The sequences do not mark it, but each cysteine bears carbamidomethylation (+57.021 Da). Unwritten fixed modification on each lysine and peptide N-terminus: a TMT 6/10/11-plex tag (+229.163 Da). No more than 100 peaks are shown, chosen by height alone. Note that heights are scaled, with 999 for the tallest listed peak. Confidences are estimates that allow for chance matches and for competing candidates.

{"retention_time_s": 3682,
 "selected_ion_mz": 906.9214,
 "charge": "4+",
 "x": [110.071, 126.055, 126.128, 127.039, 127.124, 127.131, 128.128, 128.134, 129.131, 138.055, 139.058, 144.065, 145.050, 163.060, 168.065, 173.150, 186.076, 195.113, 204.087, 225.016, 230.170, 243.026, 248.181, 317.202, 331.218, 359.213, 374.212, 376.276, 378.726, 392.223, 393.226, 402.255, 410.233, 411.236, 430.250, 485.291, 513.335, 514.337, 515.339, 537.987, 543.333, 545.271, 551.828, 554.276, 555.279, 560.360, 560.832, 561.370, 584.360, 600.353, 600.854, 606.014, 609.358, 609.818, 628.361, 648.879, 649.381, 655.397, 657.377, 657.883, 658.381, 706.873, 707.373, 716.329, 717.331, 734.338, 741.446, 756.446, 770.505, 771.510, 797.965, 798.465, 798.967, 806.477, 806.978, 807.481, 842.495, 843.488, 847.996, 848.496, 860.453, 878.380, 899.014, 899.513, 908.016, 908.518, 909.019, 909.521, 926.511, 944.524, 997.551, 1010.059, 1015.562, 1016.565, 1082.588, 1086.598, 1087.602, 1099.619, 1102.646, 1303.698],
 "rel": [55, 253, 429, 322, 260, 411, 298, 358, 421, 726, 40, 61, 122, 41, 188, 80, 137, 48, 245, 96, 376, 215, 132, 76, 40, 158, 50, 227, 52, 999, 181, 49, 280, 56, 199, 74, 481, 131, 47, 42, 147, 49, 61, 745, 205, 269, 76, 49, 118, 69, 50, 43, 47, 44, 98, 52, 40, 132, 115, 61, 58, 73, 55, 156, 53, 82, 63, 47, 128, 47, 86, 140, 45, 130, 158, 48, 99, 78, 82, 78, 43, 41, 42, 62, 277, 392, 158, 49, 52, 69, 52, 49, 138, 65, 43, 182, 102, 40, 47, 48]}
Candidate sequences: {"EAINITLDHK carrying about 2013 Da of N-glycan of unsettled composition": "90%"}
Observed mass: 3623.656 Da
Interpreted peaks: 376.276 = y1 | 513.335 = y2 | 628.361 = y3 | 741.446 = y4 | 842.495 = y5 | 359.213 = b1 | 430.250 = b2 | 543.333 = b3 | 657.377 = b4 | 1099.619 = b8 | 1082.588 = b8-NH3 | 331.218 = a1 | 402.255 = a2 | 138.055 = HexNAc fragment | 144.065 = HexNAc fragment | 168.065 = HexNAc-2H2O | 186.076 = HexNAc-H2O | 204.087 = HexNAc | 537.987 = Y0+++ | 806.477 = Y0++ | 110.071 = H immonium | 230.170 = whole tag | 126.128 = reporter | 127.124 = reporter | 127.131 = reporter | 128.128 = reporter | 128.134 = reporter | 129.131 = reporter | 139.058 = HexNAc fragment isotope | 514.337 = y2 isotope | 515.339 = y2 2nd isotope | 658.381 = b4 isotope | 806.978 = Y0++ isotope | 807.481 = Y0++ 2nd isotope

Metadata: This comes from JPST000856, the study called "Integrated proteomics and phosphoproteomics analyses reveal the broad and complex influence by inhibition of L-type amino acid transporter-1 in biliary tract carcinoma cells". Derived from Homo sapiens. Digest: trypsin. Instrument | Q Exactive.